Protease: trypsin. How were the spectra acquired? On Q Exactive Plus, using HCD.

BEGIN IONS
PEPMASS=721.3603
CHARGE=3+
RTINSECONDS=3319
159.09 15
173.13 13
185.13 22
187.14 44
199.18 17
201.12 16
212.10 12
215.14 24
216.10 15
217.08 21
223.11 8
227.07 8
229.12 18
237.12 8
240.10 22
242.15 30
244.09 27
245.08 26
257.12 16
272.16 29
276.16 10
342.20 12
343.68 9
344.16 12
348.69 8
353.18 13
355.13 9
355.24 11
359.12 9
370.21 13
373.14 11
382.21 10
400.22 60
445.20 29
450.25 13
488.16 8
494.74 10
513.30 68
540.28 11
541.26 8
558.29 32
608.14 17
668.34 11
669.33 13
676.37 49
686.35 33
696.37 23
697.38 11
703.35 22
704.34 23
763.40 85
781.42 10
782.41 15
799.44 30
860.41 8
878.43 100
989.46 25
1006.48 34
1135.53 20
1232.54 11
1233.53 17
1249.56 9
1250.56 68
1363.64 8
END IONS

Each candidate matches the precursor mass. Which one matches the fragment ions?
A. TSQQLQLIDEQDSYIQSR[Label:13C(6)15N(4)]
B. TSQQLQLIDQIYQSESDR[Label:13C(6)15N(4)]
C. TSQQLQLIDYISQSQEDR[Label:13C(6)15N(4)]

Choose A, TSQQLQLIDEQDSYIQSR[Label:13C(6)15N(4)]. Totals of matched b and y ions: 16 for A, 8 for B and 8 for C.

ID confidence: 99%
Ion assignments: y7 = 878.43 | y6 = 763.40 | y10 = 1250.56 | y4 = 513.30 | y3 = 400.22 | y5 = 676.37 | y8 = 1006.48 | b6 = 686.35 | b5 = 558.29 | b7 = 799.44 | internal QL = 242.15 | y2 = 272.16 | b4 = 445.20 | internal QD = 244.09 | internal DE = 245.08 | y8-17 = 989.46 | y1 = 185.13 | internal DE-28 = 217.08 | y9 = 1135.53 | internal ID = 229.12 | y10-17 = 1233.53 | internal ID-28 = 201.12 | internal QQ = 257.12 | internal SQ = 216.10 | b7-17 = 782.41 | internal QQL = 370.21 | internal SQQ = 344.16 | internal LID = 342.20 | y10-18 = 1232.54 | internal DEQ = 373.14 | b6-18 = 668.34 | b5-18 = 540.28 | internal LQL = 355.24 | b7-18 = 781.42 | y8-18^2 = 494.74 | y6^2 = 382.21 | internal DEQ-18 = 355.13 | internal DEQD = 488.16 | b5-17 = 541.26 | y7-18 = 860.41 | internal DE-18 = 227.07 | y11 = 1363.64